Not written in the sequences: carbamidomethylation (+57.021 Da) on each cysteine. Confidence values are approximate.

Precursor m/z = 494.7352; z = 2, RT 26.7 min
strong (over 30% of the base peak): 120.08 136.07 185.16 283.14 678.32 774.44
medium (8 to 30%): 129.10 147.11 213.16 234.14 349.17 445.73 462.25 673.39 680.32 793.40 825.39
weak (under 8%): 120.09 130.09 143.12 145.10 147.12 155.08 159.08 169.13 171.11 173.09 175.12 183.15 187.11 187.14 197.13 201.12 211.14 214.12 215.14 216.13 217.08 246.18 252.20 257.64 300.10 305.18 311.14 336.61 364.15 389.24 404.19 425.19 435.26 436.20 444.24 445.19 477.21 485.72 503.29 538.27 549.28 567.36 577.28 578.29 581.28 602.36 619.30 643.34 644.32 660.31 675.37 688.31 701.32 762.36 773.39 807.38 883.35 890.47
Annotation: y1 at 147.11; y2 at 234.14; y3 at 349.17; y4 at 462.25; y5 at 577.28; y6 at 678.32; y7 at 825.39; b2 at 311.14; y1-H2O at 129.10; y1-NH3 at 130.09; y2-H2O at 216.13; y4-H2O at 444.24; y6-H2O at 660.31; y7-H2O at 807.38; y7-H2O(2+) at 404.19; a2 at 283.14; precursor-H2O(2+) at 485.72; int. TD at 217.08; int. FTD at 364.15; int. TDLD at 445.19; imm. F at 120.08; imm. Y at 136.07
Proposed peptide: YFTDLDSK, 99%
Elemental formula: C45H65N9O16 | Calculated monoisotopic mass: 987.4549 Da | Error: +0.9 ppm | Observed mass: 987.456 Da | Order not shown by the fragments: none

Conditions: Protein cleavage by trypsin. These are HCD spectra acquired on Orbitrap Exploris 480.